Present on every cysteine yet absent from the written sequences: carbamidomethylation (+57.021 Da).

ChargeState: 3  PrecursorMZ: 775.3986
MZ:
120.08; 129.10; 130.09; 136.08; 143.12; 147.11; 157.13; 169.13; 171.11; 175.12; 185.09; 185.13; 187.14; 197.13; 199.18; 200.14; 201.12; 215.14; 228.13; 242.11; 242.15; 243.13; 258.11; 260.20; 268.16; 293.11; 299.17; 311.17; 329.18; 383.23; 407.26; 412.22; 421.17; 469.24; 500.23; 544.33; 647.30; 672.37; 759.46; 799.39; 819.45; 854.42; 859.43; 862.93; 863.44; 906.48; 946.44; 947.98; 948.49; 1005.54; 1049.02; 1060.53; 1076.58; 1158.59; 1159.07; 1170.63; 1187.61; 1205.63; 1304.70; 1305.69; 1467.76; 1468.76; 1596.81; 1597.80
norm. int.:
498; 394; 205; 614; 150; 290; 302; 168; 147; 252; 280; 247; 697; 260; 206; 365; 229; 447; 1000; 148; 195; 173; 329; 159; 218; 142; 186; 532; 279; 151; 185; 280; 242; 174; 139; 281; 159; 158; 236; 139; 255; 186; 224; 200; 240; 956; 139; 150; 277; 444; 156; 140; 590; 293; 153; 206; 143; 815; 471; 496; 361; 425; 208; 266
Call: [Carbamyl]-AITTGLQEYVEAVSFQHFIK
Probability correct: 99%
Modified residues: carbamylation on the N-terminus
Formula: C107H162N26O32
Theoretical neutral mass: 2323.1848 Da
Precursor mass error: -4.7 ppm
Intensity explained: 75%
Backbone bonds with an ion: 16 of 19
Source protein: Translin-associated protein X (TSNAX, Q99598)
Observed mass: 2323.174 Da
Residues the ladder does not order: A1-I2, G5-L6, Q16-H17
Peak identities: 147.11 y1; 260.20 y2; 407.26 y3; 672.37 y5; 819.45 y6; 906.48 y7; 1005.54 y8; 1076.58 y9; 1205.63 y10; 1304.70 y11; 1467.76 y12; 1596.81 y13; 862.93 y14^2+; 947.98 y16^2+; 1049.02 y18^2+; 228.13 b2; 329.18 b3; 129.10 y1-18; 130.09 y1-17; 1187.61 y10-18; 854.42 y14-17^2+; 311.17 b3-18; 412.22 b4-18; 469.24 b5-18; 200.14 a2; 143.12 GL-28 internal; 171.11 GL internal; 187.14 IT-28 internal; 197.13 IT-18 internal; 215.14 IT internal; 242.15 LQ internal; 258.11 QE internal; 293.11 EY internal; 299.17 GLQ internal; 421.17 QEY internal; 500.23 SFQH internal; 120.08 immonium F; 136.08 immonium Y; 948.49 y16^2+ iso1; 1305.69 y11 iso1; 1468.76 y12 iso1

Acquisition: Material from Homo sapiens was analysed. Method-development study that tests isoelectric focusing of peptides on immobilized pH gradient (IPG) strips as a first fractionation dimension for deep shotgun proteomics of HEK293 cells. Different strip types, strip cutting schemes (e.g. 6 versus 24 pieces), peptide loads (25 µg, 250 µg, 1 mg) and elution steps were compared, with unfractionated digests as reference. Conditions of this sample: run type: fraction series; strain: HEK293; material: cells; dose: 1 mg peptide; fraction: 02. Protease for the digest: trypsin. Fragmentation type: HCD.